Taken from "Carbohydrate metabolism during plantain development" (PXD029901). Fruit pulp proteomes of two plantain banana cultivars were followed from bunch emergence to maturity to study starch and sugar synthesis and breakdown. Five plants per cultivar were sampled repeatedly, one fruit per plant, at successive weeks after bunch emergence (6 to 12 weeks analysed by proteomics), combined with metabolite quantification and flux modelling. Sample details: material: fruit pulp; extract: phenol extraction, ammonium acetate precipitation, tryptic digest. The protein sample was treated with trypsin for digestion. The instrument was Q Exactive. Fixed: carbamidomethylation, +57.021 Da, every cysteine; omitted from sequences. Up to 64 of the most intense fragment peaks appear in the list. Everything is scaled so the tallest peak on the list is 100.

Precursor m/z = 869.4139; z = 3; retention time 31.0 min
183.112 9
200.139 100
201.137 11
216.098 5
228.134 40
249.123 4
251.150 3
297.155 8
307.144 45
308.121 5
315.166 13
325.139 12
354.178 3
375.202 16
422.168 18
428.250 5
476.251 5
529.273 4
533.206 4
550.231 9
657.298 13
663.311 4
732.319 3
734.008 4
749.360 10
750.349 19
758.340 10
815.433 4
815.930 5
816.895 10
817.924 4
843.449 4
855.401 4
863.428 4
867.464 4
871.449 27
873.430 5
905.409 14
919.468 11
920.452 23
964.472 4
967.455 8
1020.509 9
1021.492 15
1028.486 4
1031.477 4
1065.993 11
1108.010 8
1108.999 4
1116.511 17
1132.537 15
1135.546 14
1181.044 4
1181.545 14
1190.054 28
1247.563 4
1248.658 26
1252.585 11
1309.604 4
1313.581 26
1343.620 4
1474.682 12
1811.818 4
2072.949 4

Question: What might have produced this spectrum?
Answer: {"NIFTAQGREDPNQNTGISIQN(+0.98)CK": 0.99}

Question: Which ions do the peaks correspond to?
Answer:
a2: 200.139
y2: 307.144
b2: 228.134
y21 2+: 1190.054
b8-NH3: 871.449
y8: 920.452
y6: 750.349
y3: 422.168
y20 2+: 1116.511
b3: 375.202
b10: 1132.537
y9: 1021.492
y10: 1135.546
y21-NH3 2+: 1181.545
y13: 1474.682
y19 2+: 1065.993
y4: 550.231
b19-NH3 2+: 1020.509
y20-NH3 2+: 1108.010
internal NT: 216.098
b4: 476.251
y7: 863.428
b12: 1343.620
internal FT: 249.123
y5: 663.311
y21-H2O 2+: 1181.044
y4-NH3: 533.206
b5-H2O: 529.273

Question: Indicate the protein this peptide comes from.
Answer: Pectinesterase (MUK42_02319, A0A9E7JG34, Musa troglodytarum), residues 429 to 451.

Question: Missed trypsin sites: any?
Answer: n = 1; after R8.

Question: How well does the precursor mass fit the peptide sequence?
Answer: m/z (calc) = 869.4136; error = +0.3 ppm.

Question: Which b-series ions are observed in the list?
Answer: b2, b3, b4, b10 and b12.